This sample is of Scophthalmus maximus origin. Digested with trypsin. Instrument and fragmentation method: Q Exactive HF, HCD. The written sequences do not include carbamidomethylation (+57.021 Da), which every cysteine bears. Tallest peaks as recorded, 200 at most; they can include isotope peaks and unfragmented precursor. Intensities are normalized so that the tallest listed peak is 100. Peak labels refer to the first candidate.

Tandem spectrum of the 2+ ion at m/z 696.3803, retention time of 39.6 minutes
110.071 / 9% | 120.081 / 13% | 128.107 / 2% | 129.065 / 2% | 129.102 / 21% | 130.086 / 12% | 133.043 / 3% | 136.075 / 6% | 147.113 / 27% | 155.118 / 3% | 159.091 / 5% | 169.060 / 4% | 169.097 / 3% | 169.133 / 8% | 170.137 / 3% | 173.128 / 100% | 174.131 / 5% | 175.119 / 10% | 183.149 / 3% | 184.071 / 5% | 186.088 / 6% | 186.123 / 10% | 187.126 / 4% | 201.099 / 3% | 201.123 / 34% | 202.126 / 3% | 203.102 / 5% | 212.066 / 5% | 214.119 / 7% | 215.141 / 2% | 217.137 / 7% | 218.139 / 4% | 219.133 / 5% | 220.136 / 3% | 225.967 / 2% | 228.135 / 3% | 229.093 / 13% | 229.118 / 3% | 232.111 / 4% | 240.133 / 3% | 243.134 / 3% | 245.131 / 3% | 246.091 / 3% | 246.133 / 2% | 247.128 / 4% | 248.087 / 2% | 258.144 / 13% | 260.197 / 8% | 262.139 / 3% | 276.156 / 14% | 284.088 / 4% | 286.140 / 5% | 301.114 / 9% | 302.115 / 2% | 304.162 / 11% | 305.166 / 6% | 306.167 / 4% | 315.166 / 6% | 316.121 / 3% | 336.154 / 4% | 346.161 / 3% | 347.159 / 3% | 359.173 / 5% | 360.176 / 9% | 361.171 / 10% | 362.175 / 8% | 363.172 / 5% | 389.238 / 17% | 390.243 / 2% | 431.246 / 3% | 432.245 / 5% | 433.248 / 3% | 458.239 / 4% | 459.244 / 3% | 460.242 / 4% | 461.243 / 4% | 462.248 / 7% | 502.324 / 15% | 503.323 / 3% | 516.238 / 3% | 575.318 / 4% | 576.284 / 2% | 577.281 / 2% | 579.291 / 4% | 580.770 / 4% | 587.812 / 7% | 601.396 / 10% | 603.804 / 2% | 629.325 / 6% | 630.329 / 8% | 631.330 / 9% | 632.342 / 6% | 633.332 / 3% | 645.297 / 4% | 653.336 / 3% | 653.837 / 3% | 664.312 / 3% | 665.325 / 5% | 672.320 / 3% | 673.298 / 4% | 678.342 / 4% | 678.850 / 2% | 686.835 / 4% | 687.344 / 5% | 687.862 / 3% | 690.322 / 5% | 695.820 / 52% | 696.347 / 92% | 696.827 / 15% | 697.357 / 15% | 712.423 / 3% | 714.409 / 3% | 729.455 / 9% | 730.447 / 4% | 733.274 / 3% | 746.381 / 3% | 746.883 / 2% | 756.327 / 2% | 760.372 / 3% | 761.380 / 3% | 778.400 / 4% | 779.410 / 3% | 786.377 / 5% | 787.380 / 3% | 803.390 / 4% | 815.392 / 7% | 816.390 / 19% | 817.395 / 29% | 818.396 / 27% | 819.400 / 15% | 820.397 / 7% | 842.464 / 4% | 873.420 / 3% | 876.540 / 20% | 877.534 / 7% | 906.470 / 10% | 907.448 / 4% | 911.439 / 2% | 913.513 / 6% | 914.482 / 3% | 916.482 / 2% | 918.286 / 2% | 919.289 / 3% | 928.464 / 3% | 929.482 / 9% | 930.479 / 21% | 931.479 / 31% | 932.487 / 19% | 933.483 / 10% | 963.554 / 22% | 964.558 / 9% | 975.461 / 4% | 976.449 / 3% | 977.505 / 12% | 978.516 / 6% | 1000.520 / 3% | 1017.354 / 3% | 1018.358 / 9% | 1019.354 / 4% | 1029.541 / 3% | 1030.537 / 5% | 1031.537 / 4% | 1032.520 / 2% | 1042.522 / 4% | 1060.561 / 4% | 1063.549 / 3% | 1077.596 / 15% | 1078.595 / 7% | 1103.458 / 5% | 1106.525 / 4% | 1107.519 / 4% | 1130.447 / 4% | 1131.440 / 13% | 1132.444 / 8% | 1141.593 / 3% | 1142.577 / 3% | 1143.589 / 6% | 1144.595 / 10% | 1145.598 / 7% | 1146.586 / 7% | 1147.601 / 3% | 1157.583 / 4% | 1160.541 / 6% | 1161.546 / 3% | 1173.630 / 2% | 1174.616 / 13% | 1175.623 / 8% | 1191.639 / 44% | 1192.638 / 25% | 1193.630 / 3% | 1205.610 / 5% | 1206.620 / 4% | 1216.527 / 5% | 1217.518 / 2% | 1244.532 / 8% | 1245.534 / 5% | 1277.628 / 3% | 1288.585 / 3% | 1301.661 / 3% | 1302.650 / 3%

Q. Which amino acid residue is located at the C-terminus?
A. The residue is lysine (K).

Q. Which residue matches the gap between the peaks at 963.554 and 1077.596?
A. The difference is 114.042, which corresponds to asparagine (N), residue mass 114.043.

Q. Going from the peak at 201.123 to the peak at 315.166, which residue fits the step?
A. Observed 114.043, residue mass 114.043, matched to asparagine (N).

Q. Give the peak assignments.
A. y1 at 147.113; y2 at 276.156; y3 at 389.238; y4 at 502.324; y5 at 601.396; y6 at 729.455; y8 at 963.554; y9 at 1077.596; y10 at 1191.639; b2 at 201.123; b3 at 315.166; b5 at 516.238; y1-H2O at 129.102; y1-NH3 at 130.086; y2-H2O at 258.144; y6-NH3 at 712.423; y9-NH3 at 1060.561; y10-H2O at 1173.630; y10-NH3 at 1174.616; y10-NH3 2+ at 587.812; b6-H2O at 645.297; b8-NH3 at 873.420; a2 at 173.128; precursor-NH3 2+ at 687.862; F immonium at 120.081; a2 isotope at 174.131; b2 isotope at 202.126; y3 isotope at 390.243; y4 isotope at 503.323; y8 isotope at 964.558; y9 isotope at 1078.595; y10-NH3 isotope at 1175.623; y10 isotope at 1192.638

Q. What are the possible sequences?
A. TVNNSFQVIIEK
Conf.: firm, 99%
Likely interfering peptide: GQDLAQLM[Oxidation]TEIR [z=2] - y1 at 175.119; b2 at 186.088; b3 at 301.114; y5 at 665.325; y7 at 906.470; y8 at 977.505